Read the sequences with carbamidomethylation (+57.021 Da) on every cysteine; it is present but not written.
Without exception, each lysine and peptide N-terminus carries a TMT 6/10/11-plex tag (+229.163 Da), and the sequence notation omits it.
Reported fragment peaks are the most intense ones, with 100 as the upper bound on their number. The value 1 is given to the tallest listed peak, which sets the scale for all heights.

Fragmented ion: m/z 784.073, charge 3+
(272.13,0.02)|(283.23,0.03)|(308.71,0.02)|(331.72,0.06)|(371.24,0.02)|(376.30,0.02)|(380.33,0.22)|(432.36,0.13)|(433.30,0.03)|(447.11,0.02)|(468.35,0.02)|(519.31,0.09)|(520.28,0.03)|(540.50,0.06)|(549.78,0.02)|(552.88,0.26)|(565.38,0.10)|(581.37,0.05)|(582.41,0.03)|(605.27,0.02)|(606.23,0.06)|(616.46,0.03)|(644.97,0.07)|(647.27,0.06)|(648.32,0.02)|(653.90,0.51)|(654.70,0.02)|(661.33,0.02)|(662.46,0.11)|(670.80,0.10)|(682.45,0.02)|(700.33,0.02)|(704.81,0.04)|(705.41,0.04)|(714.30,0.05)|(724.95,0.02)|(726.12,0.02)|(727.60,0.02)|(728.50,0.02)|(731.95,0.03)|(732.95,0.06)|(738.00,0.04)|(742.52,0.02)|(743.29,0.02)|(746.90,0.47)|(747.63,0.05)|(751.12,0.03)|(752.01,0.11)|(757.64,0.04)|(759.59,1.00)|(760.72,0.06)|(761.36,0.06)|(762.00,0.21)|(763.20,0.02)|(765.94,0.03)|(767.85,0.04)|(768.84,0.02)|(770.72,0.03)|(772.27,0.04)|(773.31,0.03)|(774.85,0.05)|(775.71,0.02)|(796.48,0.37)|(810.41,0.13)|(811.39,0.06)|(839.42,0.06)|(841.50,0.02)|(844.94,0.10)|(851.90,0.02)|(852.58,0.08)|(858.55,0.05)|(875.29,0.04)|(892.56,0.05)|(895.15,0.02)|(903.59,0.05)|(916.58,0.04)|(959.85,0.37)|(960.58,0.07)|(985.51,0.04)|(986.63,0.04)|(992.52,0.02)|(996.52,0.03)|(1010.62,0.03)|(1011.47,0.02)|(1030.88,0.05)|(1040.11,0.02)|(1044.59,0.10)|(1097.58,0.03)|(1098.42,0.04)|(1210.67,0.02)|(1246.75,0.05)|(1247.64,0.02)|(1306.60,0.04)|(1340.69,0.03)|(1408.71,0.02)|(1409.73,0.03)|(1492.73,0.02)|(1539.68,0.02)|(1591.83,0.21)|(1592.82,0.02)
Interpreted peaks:
- y3, 371.24
- y4, 468.35
- y5, 565.38
- y5^2+, 283.23
- y6, 662.46
- y6^2+, 331.72
- y7, 759.59
- y7^2+, 380.33
- y8, 858.55
- y9, 1044.59
- y11, 1246.75
- b3, 616.46
- b5, 892.56
- b7^2+, 552.88
- b9, 1306.60
- b9^2+, 653.90
- b10, 1492.73
- b10^2+, 746.90
- b11, 1591.83
- b11^2+, 796.48
- b12^2+, 844.94
- y8-NH3, 841.50
- y7 iso1, 760.72
- y11 iso1, 1247.64
- b11 iso1, 1592.82
Candidate peptides:
1. DRDLYPDSDWVPPPPPVR (99%)
Modifications: only the fixed ones
Elemental formula: C105[13C]4H161N26[15N]O31
Calculated monoisotopic mass: 2349.1956 Da
Protein's organism: Homo sapiens
Residues whose order the peaks leave open: D1-D3, L4-Y5, P6-D7, S8-D9, P16-R18

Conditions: Sample: Homo sapiens. Recorded for this sample: run type: fraction series; strain: Jurkat; material: cells; health: T-cell acute lymphoblastic leukemia cell line; time: 4 hours; tmt channels: vehicle (DMSO) x3, ALV1 1 µM, ALV2 1 µM; fraction: 19. Proteins were proteolysed with trypsin. The instrument in this experiment was Orbitrap Fusion Lumos; ions were fragmented by CID. Fragment tolerance: 0.5 m/z.